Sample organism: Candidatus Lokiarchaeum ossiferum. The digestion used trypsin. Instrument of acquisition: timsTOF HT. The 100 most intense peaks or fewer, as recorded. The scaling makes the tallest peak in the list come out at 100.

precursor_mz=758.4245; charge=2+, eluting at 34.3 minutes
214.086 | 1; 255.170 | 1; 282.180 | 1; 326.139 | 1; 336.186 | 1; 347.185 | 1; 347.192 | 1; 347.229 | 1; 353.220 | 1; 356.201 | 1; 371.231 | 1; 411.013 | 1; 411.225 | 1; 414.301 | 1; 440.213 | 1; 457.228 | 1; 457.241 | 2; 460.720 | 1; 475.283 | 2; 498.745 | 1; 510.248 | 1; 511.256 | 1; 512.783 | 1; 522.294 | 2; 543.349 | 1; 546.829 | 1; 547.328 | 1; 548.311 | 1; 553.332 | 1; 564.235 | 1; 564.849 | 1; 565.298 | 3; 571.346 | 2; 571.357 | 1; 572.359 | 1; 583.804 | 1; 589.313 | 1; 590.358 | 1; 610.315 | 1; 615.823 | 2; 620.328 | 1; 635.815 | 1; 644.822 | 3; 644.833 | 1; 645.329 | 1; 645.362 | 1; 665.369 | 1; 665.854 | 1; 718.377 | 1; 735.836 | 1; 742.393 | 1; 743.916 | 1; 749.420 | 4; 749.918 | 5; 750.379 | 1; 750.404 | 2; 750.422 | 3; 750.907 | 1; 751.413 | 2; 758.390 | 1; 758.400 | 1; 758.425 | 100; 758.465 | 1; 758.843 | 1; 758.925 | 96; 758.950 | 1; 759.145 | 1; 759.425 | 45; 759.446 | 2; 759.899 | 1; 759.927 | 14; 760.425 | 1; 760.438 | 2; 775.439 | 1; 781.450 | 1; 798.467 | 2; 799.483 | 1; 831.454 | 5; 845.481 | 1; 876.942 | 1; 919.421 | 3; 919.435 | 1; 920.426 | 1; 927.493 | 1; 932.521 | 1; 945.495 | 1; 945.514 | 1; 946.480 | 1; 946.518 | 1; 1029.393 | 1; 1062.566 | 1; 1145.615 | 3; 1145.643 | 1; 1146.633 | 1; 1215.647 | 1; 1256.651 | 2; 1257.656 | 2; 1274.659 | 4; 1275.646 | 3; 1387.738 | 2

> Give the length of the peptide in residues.
Residues: 13.

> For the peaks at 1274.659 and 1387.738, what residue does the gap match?
Measured gap 113.079 versus residue mass 113.084: a match to leucine or isoleucine (L/I).

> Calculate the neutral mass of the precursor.
A neutral mass of 1514.834 Da follows from (m/z − 1.00728) × 2.

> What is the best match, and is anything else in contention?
{"KIESLNLENSQLK": 0.99}

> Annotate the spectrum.
353.220 b3-H2O
371.231 b3
475.283 y4
543.349 a5
553.332 b5-H2O
571.346 b5
718.377 y6
749.420 precursor-H2O++
749.918 precursor-NH3++
750.422 precursor-NH3++ 13C
758.425 precursor++
758.925 precursor++ 13C
759.425 precursor++ 13C2
759.927 precursor++ 13C3
781.450 b7-NH3
798.467 b7
831.454 y7
927.493 y8-H2O
945.495 y8
1145.615 y10
1256.651 b11
1257.656 y11-NH3
1274.659 y11
1387.738 y12

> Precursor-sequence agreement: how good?
Using the theoretical m/z of 758.4225, one obtains an error of +2.7 ppm.